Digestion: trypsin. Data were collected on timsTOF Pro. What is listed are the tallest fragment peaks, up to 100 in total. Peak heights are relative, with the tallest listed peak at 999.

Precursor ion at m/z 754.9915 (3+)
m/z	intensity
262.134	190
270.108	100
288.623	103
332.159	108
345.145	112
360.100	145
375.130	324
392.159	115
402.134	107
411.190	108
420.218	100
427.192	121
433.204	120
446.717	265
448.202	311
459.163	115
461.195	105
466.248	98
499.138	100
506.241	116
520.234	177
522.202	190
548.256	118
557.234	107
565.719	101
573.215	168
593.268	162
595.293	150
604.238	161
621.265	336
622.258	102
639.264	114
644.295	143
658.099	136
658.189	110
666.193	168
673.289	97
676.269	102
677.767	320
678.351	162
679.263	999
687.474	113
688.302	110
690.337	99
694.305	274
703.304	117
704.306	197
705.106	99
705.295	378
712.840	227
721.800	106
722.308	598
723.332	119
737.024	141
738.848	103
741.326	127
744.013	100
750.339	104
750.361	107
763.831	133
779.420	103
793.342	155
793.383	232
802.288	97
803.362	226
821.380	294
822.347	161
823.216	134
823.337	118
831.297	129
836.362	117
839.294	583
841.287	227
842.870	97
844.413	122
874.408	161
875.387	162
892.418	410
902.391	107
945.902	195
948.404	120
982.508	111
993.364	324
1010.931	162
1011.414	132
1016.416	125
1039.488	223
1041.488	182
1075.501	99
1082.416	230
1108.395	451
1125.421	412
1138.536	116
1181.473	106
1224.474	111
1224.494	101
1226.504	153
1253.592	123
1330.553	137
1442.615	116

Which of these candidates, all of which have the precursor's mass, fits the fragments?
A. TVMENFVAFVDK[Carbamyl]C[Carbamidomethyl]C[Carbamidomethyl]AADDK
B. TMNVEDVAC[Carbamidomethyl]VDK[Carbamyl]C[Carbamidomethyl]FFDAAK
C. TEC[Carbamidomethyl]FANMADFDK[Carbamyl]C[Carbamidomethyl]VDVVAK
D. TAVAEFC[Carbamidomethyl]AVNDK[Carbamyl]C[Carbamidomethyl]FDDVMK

Final answer: A, TVMENFVAFVDK[Carbamyl]C[Carbamidomethyl]C[Carbamidomethyl]AADDK.

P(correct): 0.90
Identified fragments: 262.134 (y2), 332.159 (b3), 375.130 (MEN internal), 433.204 (AFVD internal), 448.202 (y4), 461.195 (b4), 557.234 (b5-H2O), 604.238 (y10-NH3++), 677.767 (y11-NH3++), 679.263 (y6), 704.306 (b6-H2O), 705.295 (b6-NH3), 712.840 (b12++), 721.800 (y12++), 722.308 (b6), 793.383 (a7), 803.362 (b7-H2O), 821.380 (b7), 836.362 (y14-NH3++), 839.294 (y7), 874.408 (b8-H2O), 875.387 (b8-NH3), 892.418 (b8), 993.364 (y8-NH3), 1039.488 (b9), 1108.395 (y9-NH3), 1125.421 (y9), 1138.536 (b10), 1224.494 (y10), 1253.592 (b11), 1442.615 (y12)